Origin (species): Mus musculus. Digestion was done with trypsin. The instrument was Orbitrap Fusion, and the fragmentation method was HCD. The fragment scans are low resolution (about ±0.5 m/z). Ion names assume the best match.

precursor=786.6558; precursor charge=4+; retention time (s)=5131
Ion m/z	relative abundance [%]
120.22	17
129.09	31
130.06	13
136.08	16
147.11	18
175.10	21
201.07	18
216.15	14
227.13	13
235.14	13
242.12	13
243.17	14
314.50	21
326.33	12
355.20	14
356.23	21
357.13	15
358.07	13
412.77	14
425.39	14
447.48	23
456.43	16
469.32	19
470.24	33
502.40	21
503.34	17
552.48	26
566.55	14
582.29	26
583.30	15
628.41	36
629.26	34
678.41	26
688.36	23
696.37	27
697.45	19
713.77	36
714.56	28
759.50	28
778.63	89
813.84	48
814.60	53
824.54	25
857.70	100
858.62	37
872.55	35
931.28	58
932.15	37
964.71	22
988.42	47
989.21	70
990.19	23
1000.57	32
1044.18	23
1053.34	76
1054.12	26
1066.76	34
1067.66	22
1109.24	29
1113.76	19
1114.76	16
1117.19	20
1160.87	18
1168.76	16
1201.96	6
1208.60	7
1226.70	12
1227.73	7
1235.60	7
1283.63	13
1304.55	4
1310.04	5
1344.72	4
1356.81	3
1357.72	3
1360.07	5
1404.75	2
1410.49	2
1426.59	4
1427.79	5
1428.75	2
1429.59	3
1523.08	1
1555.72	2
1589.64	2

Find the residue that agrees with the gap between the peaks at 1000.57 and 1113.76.
gap=113.19; residue=leucine or isoleucine (L/I); residue mass=113.08

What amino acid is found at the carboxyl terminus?
R, that is, arginine.

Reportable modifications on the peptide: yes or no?
None.

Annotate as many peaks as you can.
y1 +R	175.10
y4 +EVV	502.40
y7 +LQE	872.55
y8 +K	1000.57
y9 +L	1113.76
y10 +L	1226.70
y13 +EAE	1555.72
y13²⁺	778.63
y14²⁺ +A	813.84
y15²⁺ +S	857.70
y16²⁺ +F	931.28
y17²⁺ +D	988.42
y18²⁺ +E	1053.34
y19²⁺ +Q	1117.19
y20²⁺ +S	1160.87
b4	469.32
b4²⁺	235.14
b5 +L	582.29
b6 +N	696.37
b7 +Q	824.54
b7²⁺	412.77
b8²⁺ +S	456.43
b11 +QED	1283.63
y3-H2O	355.20
y10-H2O	1208.60
y18-H2O²⁺	1044.18
b2-H2O	201.07
b3 or y3-NH3	356.23
b6-H2O or y11²⁺	678.41
b13²⁺ or y6	759.50
y9 13C	1114.76
y10 13C	1227.73

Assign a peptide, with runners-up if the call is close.
FAHLLNQSQEDFSAEAELLKLQEEVVR - 99%

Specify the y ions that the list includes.
y1, y4, y7, y8, y9, y10, y13, y14, y15, y16, y17, y18, y19 and y20.

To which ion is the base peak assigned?
At m/z 857.70 the ion is y15²⁺, which denotes the last 15 residues (SAEAELLKLQEEVVR), charge 2+.

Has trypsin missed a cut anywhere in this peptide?
Cleavage was missed after K20, for a total of 1.